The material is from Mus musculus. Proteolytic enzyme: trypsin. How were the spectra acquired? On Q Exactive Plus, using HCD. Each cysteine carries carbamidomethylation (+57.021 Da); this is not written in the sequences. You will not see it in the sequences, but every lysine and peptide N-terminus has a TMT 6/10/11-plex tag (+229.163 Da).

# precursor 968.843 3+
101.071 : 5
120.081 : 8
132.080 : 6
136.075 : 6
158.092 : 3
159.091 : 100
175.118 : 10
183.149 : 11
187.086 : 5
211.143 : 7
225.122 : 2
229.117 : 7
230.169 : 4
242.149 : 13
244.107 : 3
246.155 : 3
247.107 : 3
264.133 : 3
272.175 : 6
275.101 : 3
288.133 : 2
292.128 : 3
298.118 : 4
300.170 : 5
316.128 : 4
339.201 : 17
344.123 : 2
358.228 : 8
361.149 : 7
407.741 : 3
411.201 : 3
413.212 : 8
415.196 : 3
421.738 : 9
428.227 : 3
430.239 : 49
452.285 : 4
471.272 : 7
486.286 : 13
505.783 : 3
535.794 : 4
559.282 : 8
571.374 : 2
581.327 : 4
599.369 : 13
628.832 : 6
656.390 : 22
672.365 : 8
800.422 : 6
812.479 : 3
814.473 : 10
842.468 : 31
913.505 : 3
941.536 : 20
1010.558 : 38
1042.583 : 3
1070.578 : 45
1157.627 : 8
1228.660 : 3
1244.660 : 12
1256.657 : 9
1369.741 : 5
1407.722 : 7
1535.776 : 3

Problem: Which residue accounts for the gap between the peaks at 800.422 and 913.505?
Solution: The step is 113.083; leucine or isoleucine (L/I) has residue mass 113.084 and matches it.

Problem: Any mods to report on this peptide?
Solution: No modification to report.

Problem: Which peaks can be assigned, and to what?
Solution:
101.071: imm. Q
120.081: imm. F
136.075: imm. Y
158.092: y1-NH3
159.091: imm. W
175.118: y1
183.149: int(PL-CO)
211.143: int(PL)
229.117: int(VE)
230.169: cleaved tag
242.149: int(QL)
244.107: int(GW)
246.155: y2
264.133: int(QY-CO)
272.175: int(WL-CO)
288.133: int(EW-CO)
292.128: int(QY)
298.118: int(EW-H2O)
300.170: int(WL)
316.128: int(EW)
339.201: int(PLQ)
358.228: b1
413.212: y4-NH3
415.196: int(WVE)
428.227: int(WLQ)
430.239: y4
452.285: int(PLQL)
486.286: b2
505.783: y9^2
559.282: y5
571.374: a3
581.327: int(PLQLE)
599.369: b3
656.390: b4
672.365: y6
800.422: y7
814.473: a5
842.468: b5
913.505: y8
941.536: b6
1010.558: y9
1042.583: a7
1070.578: b7
1157.627: y10
1228.660: a8
1244.660: y11
1256.657: b8
1369.741: b9
1407.722: y12
1535.776: y13

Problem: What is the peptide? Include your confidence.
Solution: QQLGWVEWLQYSFPLQLEPSAR
Reliability: 0.99

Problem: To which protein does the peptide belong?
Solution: Phosphatidylinositol 4,5-bisphosphate 3-kinase catalytic subunit delta isoform (Pik3cd, O35904), residues 155 to 176 (not unique: other genes encoding it, 1).

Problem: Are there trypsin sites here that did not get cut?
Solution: Count: 0.

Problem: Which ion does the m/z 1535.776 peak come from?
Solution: Ion y13 is the peak at m/z 1535.776: the last 13 residues (QYSFPLQLEPSAR), charge 1+.